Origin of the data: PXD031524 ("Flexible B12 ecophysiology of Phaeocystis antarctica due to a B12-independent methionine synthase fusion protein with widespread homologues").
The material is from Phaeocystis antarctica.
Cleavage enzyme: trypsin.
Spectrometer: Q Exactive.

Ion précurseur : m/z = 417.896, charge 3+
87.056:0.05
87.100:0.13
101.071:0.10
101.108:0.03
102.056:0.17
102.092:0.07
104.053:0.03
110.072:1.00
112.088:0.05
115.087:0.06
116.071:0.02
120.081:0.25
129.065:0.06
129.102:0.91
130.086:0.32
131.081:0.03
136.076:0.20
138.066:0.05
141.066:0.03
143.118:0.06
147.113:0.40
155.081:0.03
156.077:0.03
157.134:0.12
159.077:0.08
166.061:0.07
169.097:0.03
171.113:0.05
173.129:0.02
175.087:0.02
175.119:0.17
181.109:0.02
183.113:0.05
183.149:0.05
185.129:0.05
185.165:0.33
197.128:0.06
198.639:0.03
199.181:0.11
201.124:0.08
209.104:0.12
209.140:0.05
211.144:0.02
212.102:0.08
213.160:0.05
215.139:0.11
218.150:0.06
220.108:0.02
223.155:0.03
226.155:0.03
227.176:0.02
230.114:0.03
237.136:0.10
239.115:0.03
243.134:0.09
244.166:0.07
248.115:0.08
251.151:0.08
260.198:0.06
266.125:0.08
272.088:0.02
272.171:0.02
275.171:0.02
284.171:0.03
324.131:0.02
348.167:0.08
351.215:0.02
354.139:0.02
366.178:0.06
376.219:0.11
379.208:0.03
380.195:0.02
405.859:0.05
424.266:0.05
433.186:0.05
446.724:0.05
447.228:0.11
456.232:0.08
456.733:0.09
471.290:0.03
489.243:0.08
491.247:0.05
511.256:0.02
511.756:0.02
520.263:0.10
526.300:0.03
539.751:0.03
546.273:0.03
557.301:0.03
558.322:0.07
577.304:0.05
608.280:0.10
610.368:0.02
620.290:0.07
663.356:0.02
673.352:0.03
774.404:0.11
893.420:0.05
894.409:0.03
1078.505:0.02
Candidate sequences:
- VLGAHTDSPNLK (99%)
Formula: C54H90N16O18; Calculated mass: 1250.6619 Da; Matched intensity: 46%; Backbone bonds with an ion: 8 of 11; Protein: aspartyl aminopeptidase (PANT1444_LOCUS18112, A0A7S0HYI1); Residues: 117-128; Taxon: Phaeocystis antarctica; Neutral mass: 1250.666 Da
Matched peaks: 110.072 imm H; 129.102 y1-H2O+; 147.113 y1+; 185.165 a2+; 130.086 y1-NH3+; 774.404 y7+; 447.228 y8-H2O++; 520.263 y10++; 456.733 y8++ iso1; 456.232 y8++; 266.125 int GAH; 558.322 y5+; 260.198 y2+; 213.160 b2+; 87.056 imm N; 471.290 y4+; 673.352 y6+; 101.108 imm K; 379.208 int LGAH; 354.139 int HTD; 511.756 y10-NH3++; 511.256 y10-H2O++
Further peaks fit a co-eluting peptide: LLEVHADSGKEDTGAK, charge 4, m/z 418.22; its peaks: 218.150 y2+; 227.176 b2+; 275.171 y3+; 376.219 y4+; 491.247 y5+; 620.290 y6+; 1078.505 y11+